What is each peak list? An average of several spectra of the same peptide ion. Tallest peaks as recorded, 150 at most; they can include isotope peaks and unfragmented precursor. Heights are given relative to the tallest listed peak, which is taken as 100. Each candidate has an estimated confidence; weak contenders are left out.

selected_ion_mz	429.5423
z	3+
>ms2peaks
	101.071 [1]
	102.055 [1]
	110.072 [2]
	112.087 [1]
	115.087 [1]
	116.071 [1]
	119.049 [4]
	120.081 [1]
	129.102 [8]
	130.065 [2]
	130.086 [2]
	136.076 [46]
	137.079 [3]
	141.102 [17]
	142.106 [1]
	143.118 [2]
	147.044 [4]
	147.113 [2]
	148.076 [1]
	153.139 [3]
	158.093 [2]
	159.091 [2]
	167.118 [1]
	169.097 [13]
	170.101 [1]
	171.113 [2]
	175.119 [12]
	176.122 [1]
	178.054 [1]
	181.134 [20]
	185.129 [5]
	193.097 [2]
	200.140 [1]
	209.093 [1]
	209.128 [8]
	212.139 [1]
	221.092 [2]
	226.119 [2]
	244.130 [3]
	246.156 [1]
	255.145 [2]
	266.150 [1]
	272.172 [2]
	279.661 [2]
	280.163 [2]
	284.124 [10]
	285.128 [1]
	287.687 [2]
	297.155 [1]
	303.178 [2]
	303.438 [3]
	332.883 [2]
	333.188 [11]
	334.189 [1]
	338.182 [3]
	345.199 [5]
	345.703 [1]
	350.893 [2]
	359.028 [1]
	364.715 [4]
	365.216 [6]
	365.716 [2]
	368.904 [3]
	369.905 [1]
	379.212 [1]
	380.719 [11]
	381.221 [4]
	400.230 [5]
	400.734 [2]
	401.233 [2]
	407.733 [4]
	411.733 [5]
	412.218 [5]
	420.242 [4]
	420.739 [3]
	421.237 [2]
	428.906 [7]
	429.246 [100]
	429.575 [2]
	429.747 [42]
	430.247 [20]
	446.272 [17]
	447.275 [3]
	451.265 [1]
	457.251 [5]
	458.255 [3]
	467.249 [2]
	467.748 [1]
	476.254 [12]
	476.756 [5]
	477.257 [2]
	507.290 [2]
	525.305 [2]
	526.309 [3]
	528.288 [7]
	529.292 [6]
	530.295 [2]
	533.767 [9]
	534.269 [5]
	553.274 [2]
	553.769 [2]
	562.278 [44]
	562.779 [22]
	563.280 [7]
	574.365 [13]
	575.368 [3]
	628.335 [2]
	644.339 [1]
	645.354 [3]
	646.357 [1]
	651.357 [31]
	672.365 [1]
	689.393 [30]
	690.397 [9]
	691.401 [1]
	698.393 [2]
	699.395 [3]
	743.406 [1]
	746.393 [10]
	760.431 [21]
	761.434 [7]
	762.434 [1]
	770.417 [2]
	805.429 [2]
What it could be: {"YGDETNRLYR": "firm"}
Modified residues: none
Explained intensity: 25%
Protein match: Ferrienterobactin receptor (fepA, P05825)
Position in protein: 299-308
Taxon: Escherichia coli
What each peak is:
102.055 → E immonium
112.087 → R-17 immonium
136.076 → Y immonium
137.079 → Y immonium isotope
158.093 → y1-17
175.119 → y1
176.122 → y1 isotope
193.097 → a2
221.092 → b2
338.182 → y2
411.733 → y6^2
451.265 → y3
467.249 → y7-18^2
467.748 → y7-18^2 isotope
476.254 → y7^2
476.756 → y7^2 isotope
477.257 → y7^2 2nd isotope
533.767 → y8^2
534.269 → y8^2 isotope
553.274 → y9-18^2
553.769 → y9-17^2
562.278 → y9^2
562.779 → y9^2 isotope
563.280 → y9^2 2nd isotope
805.429 → y6-17

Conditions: Sample organism: Escherichia coli. Fragmentation: HCD.